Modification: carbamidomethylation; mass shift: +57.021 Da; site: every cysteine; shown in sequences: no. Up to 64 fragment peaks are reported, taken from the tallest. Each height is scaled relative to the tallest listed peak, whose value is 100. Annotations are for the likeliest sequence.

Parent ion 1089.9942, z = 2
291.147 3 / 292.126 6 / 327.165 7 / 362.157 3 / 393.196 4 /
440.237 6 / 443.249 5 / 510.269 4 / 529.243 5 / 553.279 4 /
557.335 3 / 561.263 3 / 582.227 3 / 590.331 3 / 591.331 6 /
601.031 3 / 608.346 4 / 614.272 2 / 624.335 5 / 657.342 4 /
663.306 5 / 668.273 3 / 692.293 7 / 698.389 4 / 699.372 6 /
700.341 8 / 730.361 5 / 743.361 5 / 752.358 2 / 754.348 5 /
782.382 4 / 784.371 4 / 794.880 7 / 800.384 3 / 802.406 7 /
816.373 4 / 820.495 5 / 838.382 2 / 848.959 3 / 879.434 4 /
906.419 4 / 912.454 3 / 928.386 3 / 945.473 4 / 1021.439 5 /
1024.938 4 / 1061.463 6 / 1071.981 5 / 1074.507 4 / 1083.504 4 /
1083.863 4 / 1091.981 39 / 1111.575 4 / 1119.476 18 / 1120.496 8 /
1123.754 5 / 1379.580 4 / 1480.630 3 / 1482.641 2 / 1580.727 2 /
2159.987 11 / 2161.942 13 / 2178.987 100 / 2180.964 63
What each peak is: 1119.476 -> y9 | 1379.580 -> y11 +PY | 1480.630 -> y12 +T | 327.165 -> b4 | 800.384 -> b8 | 782.382 -> b8-18 | 879.434 -> b9-18
Call: APASLCVTPYPEPSECSWK
Conf.: uncertain
Neutral mass: 2177.974 Da

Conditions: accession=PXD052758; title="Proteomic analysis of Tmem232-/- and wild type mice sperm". Derived from Mus musculus. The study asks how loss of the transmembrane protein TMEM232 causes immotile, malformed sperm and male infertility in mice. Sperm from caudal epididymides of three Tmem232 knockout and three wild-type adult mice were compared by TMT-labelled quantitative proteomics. The proteins had been digested by trypsin. The instrument was timsTOF Pro. The software merged each recognised isotope cluster into one peak at charge 1.